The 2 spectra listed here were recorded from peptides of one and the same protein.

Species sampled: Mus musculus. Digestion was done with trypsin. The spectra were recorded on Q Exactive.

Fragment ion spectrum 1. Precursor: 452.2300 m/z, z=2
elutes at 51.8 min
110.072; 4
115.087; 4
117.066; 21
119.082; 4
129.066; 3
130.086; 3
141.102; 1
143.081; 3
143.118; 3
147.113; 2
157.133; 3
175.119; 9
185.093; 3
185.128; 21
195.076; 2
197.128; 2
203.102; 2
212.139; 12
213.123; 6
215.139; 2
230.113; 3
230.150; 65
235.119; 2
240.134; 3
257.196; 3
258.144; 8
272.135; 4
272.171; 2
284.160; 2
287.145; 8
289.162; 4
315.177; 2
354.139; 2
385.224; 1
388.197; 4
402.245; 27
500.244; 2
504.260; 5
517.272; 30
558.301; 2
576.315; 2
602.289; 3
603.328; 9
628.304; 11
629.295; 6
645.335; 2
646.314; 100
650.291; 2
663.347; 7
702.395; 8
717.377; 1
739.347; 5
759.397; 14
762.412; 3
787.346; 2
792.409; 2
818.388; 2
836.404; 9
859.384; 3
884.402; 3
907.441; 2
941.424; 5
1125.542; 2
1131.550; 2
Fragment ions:
| m/z | ion |
|---|---|
| 117.066 | a(1) |
| 175.119 | y(1) |
| 230.150 | a(2) |
| 240.134 | b(2)-H2O |
| 258.144 | b(2) |
| 272.135 | y(2)-NH3 |
| 289.162 | y(2) |
| 402.245 | y(3) |
| 500.244 | y(4)-NH3 |
| 517.272 | y(4) |
| 628.304 | y(5)-H2O |
| 646.314 | y(5) |
| 759.397 | y(6) |
Proposed sequence: [Carbamidomethyl]-SLEDLNR 85%

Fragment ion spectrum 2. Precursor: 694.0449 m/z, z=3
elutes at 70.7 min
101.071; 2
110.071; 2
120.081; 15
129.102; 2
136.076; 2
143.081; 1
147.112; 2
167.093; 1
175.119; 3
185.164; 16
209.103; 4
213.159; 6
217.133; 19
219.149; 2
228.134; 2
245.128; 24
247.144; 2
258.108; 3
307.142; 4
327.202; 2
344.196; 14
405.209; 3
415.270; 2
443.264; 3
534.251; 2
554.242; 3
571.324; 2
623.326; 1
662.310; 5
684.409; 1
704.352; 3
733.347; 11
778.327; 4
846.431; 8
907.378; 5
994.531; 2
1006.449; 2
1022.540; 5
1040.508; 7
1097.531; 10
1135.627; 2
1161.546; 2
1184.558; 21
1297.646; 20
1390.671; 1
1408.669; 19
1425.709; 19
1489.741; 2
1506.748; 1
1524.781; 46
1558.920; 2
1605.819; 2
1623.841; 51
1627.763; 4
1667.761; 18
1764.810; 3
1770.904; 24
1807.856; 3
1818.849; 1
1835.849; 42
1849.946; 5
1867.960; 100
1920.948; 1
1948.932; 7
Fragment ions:
| m/z | ion |
|---|---|
| 101.071 | imm. Q |
| 110.071 | imm. H |
| 120.081 | imm. F |
| 175.119 | y(1) |
| 185.164 | a(2) |
| 213.159 | b(2) |
| 217.133 | internal-PF-CO |
| 219.149 | internal-FV-CO |
| 228.134 | internal-VQ |
| 245.128 | internal-PF |
| 247.144 | internal-FV |
| 258.108 | internal-QE |
| 327.202 | internal-VVQ |
| 344.196 | internal-VPF |
| 405.209 | y(3) |
| 443.264 | internal-VPFV |
| 534.251 | y(4) |
| 571.324 | internal-PFVVQ |
| 623.326 | y(16)+++ |
| 662.310 | y(5) |
| 684.409 | internal-PFVVQL |
| 704.352 | y(12)-H2O++ |
| 733.347 | y(6) |
| 846.431 | y(7) |
| 1040.508 | y(8) |
| 1097.531 | y(9) |
| 1184.558 | y(10) |
| 1297.646 | y(11) |
| 1408.669 | y(12)-NH3 |
| 1425.709 | y(12) |
| 1524.781 | y(13) |
| 1605.819 | y(14)-H2O |
| 1623.841 | y(14) |
| 1770.904 | y(15) |
| 1849.946 | y(16)-H2O |
| 1867.960 | y(16) |
Proposed sequence: LVPFVVQLSGH[Carbamidomethyl]LAQETER 90%

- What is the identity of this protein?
  Apolipoprotein A-IV (Apoa4, P06728).

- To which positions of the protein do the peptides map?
  LVPFVVQLSGHLAQETER (80-97), SLEDLNR (288-294).

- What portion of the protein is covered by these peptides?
  Residue count: 25 covered of 395 total (6%).